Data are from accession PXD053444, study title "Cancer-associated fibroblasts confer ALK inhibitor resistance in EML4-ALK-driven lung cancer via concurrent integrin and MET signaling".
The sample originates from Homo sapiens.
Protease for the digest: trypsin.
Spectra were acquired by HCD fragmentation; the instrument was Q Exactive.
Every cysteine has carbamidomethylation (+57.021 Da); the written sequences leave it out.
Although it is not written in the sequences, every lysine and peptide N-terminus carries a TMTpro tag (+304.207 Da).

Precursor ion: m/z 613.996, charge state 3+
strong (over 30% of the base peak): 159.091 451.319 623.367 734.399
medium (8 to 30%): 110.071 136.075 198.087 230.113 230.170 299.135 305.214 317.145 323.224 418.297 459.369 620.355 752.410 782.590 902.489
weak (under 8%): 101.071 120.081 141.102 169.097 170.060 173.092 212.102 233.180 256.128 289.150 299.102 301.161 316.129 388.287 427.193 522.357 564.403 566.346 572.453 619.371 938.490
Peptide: LSDNPAWEGDK [0.99]
Elemental formula: C69[13C]14H128N16[15N]4O26 | Intensity explained: 60% | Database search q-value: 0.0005 | Species: Homo sapiens | Order not shown by the fragments: S2-D3, P5-A6
Identified fragments: W immonium 159.091 | b(4) 734.399 | y(3) 623.367 | y(1) 451.319 | b(6) 902.489 | y(4) 752.410 | b(3) 620.355 | b(1) 418.297 | tag ion 305.214 | y(2) 566.346 | y(5) 938.490 | int WE 316.129 | int PA-CO 141.102 | int PA 169.097 | int NP 212.102